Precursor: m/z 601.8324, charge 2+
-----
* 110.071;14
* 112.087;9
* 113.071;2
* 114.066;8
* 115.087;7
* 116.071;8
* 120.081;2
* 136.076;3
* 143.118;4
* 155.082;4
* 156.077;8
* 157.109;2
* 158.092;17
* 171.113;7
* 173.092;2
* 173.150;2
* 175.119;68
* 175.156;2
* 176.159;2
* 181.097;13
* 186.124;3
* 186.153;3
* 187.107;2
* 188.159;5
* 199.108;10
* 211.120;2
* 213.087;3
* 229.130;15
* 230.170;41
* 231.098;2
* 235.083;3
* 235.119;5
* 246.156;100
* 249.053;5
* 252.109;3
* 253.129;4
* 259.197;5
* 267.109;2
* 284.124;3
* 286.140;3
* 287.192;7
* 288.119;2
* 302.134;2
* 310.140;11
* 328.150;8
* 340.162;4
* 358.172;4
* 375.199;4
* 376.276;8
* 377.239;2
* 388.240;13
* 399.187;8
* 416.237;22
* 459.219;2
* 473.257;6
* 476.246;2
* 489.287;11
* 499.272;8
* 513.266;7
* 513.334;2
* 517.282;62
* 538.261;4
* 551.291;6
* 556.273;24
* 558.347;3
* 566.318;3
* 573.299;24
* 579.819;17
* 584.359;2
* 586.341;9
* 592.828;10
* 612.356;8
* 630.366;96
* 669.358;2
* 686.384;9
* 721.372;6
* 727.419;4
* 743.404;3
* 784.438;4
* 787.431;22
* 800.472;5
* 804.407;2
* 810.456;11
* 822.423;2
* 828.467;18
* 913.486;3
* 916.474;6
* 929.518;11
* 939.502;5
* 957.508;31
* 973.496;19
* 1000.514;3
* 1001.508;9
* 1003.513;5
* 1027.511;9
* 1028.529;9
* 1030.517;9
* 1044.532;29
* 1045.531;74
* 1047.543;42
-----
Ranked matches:
#1 (+229.16)-GETLPTEAR	0.99
PTMs: a TMT 6/10/11-plex tag on the N-terminus
Molecular formula: C48[13C]4H88N13[15N]O18
Precursor error: -0.3 ppm
Matched intensity: 65%
Cleavages seen: 8 of 8
Protein match: 5'-3' exoribonuclease 1 (XRN1, Q8IZH2)
Protein's organism: Homo sapiens
Precursor neutral mass: 1201.650 Da
Order not fixed by the main ion series: none
Annotated peaks:
112.087 → imm R-NH3
157.109 → y1-H2O+
158.092 → y1-NH3+
171.113 → internal-PT-CO
175.119 → y1+
181.097 → internal-PT-H2O
199.108 → internal-PT
213.087 → internal-ET-H2O
229.130 → y2-NH3+
230.170 → cleaved tag
231.098 → internal-ET
246.156 → y2+
259.197 → a1+
284.124 → internal-TEA-H2O
287.192 → b1+
302.134 → internal-TEA
310.140 → internal-PTE-H2O
328.150 → internal-PTE
358.172 → y3-NH3+
375.199 → y3+
388.240 → a2+
399.187 → internal-PTEA
416.237 → b2+
459.219 → y4-NH3+
476.246 → y4+
489.287 → a3+
499.272 → b3-H2O+
517.282 → b3+
556.273 → y5-NH3+
573.299 → y5+
592.828 → precursor-H2O++
612.356 → b4-H2O+
630.366 → b4+
669.358 → y6-NH3+
686.384 → y6+
727.419 → b5+
787.431 → y7+
800.472 → a6+
810.456 → b6-H2O+
828.467 → b6+
916.474 → y8+
929.518 → a7+
939.502 → b7-H2O+
957.508 → b7+

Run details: In terms of species, the sample is from Homo sapiens. The digestion used trypsin. These are HCD spectra.